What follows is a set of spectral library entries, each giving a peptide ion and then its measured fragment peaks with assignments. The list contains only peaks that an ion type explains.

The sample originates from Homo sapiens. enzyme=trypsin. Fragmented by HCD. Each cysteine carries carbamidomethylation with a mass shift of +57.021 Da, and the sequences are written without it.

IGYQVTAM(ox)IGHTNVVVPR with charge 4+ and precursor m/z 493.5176
101.07|42 imm(Q)
110.07|49 imm(H)
136.08|90 imm(Y)
171.11|12 b2+
175.12|65 y1+
193.10|37 internal GY-CO
195.09|9 internal GH
221.09|26 internal GY
255.15|15 y2-NH3+
272.17|72 y2+
292.13|42 internal YQ
334.18|7 b3+
349.15|16 internal GYQ
371.24|100 y3+
462.24|34 b4+
470.31|67 y4+
533.31|14 a5+
561.30|8 b5+
569.38|9 y5+
644.34|10 b6-H2O+
683.42|35 y6+
784.47|35 y7+
921.53|15 y8+
978.55|13 y9+
ID confidence: confident, 99%

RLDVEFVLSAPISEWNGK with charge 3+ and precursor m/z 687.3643
102.05|13 imm(E)
120.08|44 imm(F)
129.10|6 y1-H2O+
131.08|4 internal SA-CO
159.08|7 internal SA
159.09|8 imm(W)
169.10|4 internal AP
173.13|5 internal LS-CO
183.11|15 internal LS-H2O
183.15|22 internal PI-CO
201.12|8 internal LS
211.14|11 internal PI
282.18|10 internal API
298.17|4 internal PIS
318.18|8 y3+
380.70|10 b6++
430.24|16 b7++
465.74|34 y8++
484.28|4 b4+
486.78|5 b8++
504.25|12 y4+
521.29|10 b9-H2O++
613.33|28 b5+
633.30|8 y5+
720.33|38 y6+
760.39|81 b6+
831.47|10 a7+
833.41|13 y7+
859.46|71 b7+
913.44|9 y8-NH3+
930.46|100 y8+
972.55|12 b8+
1001.50|9 y9+
1041.57|18 b9-H2O+
1059.58|9 b9+
1088.53|22 y10+
1102.63|8 a10+
1130.61|22 b10+
1201.62|5 y11+
1202.62|5 y11+ isotope
ID confidence: confident, 99%